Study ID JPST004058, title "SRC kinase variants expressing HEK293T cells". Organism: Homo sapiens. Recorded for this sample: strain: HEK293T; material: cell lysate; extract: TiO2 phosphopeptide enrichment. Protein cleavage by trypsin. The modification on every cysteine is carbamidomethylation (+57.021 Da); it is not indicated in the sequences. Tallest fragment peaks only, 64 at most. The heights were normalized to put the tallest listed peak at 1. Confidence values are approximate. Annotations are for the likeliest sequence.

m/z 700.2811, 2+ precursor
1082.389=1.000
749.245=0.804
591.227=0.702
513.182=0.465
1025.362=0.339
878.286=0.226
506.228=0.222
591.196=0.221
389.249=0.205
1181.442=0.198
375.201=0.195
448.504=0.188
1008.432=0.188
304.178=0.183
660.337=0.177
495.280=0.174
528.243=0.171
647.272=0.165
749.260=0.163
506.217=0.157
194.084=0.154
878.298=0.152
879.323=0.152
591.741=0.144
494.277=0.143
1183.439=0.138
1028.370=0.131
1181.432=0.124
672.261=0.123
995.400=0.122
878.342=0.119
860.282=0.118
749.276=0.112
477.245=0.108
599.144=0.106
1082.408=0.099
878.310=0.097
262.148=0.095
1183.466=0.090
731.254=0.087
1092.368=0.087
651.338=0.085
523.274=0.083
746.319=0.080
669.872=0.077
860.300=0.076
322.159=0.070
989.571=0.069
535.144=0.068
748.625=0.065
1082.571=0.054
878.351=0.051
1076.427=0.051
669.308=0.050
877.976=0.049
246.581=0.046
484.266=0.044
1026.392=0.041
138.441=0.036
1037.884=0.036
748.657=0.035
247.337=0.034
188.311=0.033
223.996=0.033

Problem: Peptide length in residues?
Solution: Peptide length = 11 residues.

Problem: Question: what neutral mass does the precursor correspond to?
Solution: The value is 1398.548 Da, the product of (m/z − 1.00728) and 2.

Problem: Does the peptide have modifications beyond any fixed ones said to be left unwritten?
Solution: Yes, list phosphorylation on Y7.

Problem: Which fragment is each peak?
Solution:
262.148	y2+
506.217	y4+
749.245	y5+
878.298	y6+
1025.362	y7+
513.182	y7++
1082.389	y8+
1181.442	y9+
591.227	y9++
375.201	b4+
860.282	y6-H2O+

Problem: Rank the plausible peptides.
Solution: AFVGFEY(ph)EDSR
P(correct): 0.99
Could also be: none found

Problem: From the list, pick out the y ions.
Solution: y2, y4, y5, y6, y7, y8 and y9.

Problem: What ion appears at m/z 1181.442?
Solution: The ion y9+ accounts for m/z 1181.442: the last 9 residues (VGFEYEDSR), charge 1+.

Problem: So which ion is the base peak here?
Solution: The ion y8+ gives the peak at m/z 1082.389; it corresponds to the last 8 residues (GFEYEDSR), charge 1+.

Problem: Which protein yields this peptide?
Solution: Nonsense-mediated mRNA decay factor SMG8 (SMG8, Q8ND04), residues 845 to 855.